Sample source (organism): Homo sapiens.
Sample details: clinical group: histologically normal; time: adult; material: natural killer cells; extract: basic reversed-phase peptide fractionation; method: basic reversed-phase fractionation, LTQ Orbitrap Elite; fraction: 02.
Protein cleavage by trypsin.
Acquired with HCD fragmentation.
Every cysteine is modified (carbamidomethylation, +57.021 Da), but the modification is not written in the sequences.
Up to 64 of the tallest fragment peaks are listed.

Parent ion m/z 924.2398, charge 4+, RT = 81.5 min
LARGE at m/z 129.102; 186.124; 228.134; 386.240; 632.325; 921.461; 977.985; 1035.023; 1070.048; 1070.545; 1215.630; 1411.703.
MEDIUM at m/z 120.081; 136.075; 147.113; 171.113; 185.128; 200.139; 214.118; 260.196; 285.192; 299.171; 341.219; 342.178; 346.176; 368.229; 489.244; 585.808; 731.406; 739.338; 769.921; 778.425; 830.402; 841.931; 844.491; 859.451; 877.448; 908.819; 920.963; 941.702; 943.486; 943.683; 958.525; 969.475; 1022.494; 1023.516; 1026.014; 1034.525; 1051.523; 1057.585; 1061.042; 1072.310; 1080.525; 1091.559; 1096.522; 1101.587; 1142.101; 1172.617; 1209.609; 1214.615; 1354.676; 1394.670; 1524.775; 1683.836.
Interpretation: (+43.01)-KLTPFTIQENLNLALNSASAIGCHVVNIGAEDLK - 99%
PTMs: carbamylation on the N-terminus | Elemental formula: C161H265N45O52S | Monoisotopic mass: 3692.9196 Da | Precursor error: +2.8 ppm | Protein: Plastin-2 (LCP1, P13796) | Position in protein: 184-217 | Species: Homo sapiens | Order not shown by the fragments: K1-L2, P4-T6, Q8-E9, L11-L13, S19-A20, C23-H24, N27-I28, G29-D32
Fragment assignments: [(120.081, "immonium F"), (129.102, "y(1)-H2O"), (147.113, "y(1)"), (171.113, "int. IG"), (185.128, "int. LA"), (186.124, "int. VN-CO"), (200.139, "int. NL-CO"), (214.118, "int. VN"), (228.134, "int. NL"), (260.196, "y(2)"), (285.192, "b(2)"), (299.171, "int. NLA"), (341.219, "int. LNL"), (342.178, "int. NLN"), (346.176, "int. TPF"), (368.229, "b(3)-H2O"), (386.240, "b(3)"), (632.325, "y(6)"), (731.406, "b(6)"), (769.921, "b(13)-NH3 2+"), (778.425, "b(13) 2+"), (841.931, "y(16) 2+"), (844.491, "b(7)"), (859.451, "y(8)"), (877.448, "y(17) 2+"), (920.963, "y(18) 2+"), (921.461, "y(18) 2+ 13C"), (958.525, "y(9)"), (969.475, "y(19)-NH3 2+"), (977.985, "y(19) 2+"), (1026.014, "y(20)-NH3 2+"), (1034.525, "y(20) 2+"), (1035.023, "y(20) 2+ 13C"), (1057.585, "y(10)"), (1061.042, "y(21)-H2O 2+"), (1070.048, "y(21) 2+"), (1070.545, "y(21) 2+ 13C"), (1101.587, "b(9)"), (1215.630, "b(10)"), (1354.676, "y(12)"), (1394.670, "y(13)-NH3"), (1411.703, "y(13)"), (1524.775, "y(14)")]